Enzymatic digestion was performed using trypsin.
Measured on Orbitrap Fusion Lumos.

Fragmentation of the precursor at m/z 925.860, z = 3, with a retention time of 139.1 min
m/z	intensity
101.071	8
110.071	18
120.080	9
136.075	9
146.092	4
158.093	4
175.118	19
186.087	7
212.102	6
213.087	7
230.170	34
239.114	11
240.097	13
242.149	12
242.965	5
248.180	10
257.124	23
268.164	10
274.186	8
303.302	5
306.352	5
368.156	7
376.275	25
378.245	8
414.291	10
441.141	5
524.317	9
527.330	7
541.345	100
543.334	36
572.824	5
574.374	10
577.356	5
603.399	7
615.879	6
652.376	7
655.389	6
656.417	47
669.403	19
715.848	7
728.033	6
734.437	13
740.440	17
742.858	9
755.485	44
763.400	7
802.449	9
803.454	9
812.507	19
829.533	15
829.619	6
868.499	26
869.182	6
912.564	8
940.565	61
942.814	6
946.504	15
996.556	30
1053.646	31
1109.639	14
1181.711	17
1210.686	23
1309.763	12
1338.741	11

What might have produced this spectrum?
[TMT6plex]-ALELVGQLQQQQTLQQAQPGLVR
Conf.: almost certain

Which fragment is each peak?
175.118 [y1 +R], 274.186 [y2 +V], 541.345 [y5 +PGL], 669.403 [y6 +Q], 740.440 [y7 +A], 868.499 [y8 +Q], 996.556 [y9 +Q], 1109.639 [y10 +L], 1210.686 [y11 +T], 1338.741 [y12 +Q], 414.291 [b2 +[TMT6plex]-AL], 543.334 [b3 +E], 656.417 [b4 +L], 755.485 [b5 +V], 812.507 [b6 +G], 940.565 [b7 +Q], 1053.646 [b8 +L], 1181.711 [b9 +Q], 1309.763 [b10 +Q], 158.093 [y1-NH3], 524.317 [y5-NH3], 652.376 [y6-NH3], 912.564 [a7], 186.087 [internal-GQ], 242.149 [internal-QL], 257.124 [internal-QQ], 268.164 [internal-PGL], 101.071 [Q immonium], 230.170 [whole tag]

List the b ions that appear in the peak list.
b2, b3, b4, b5, b6, b7, b8, b9 and b10.